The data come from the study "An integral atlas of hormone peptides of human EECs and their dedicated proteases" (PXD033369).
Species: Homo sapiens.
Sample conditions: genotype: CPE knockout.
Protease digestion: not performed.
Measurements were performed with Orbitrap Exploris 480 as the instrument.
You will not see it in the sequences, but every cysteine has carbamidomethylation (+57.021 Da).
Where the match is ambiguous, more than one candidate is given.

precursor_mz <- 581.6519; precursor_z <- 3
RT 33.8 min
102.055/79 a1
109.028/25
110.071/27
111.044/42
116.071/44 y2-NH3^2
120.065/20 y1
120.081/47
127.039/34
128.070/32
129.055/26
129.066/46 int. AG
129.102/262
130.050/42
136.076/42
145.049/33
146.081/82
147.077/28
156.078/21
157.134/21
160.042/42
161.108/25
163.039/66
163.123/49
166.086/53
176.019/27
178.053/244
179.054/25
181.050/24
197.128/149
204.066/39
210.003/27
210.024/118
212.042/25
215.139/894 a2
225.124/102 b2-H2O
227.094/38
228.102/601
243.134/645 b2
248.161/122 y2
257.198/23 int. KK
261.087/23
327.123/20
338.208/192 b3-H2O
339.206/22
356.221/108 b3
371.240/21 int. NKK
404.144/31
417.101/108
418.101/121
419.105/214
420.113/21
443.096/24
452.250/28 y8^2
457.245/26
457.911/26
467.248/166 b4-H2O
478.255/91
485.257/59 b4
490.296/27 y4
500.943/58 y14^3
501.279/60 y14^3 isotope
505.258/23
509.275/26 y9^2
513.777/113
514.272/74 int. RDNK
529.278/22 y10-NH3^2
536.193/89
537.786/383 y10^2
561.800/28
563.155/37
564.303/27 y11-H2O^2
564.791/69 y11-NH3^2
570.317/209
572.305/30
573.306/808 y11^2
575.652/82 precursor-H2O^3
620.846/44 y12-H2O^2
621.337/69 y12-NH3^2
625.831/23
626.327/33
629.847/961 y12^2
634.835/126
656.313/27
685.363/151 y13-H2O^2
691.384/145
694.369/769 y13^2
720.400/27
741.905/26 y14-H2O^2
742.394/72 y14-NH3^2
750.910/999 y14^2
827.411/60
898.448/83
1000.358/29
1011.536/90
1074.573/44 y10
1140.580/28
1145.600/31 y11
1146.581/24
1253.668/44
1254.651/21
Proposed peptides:
- EILELAGNAARDNKKT: firm
Molecular formula: C73H127N23O26 | Calculated mass: 1741.9323 Da | Error: +0.9 ppm | Explained intensity: 63% | Residues whose order the peaks leave open: E1-I2, A9-D12, N13-K14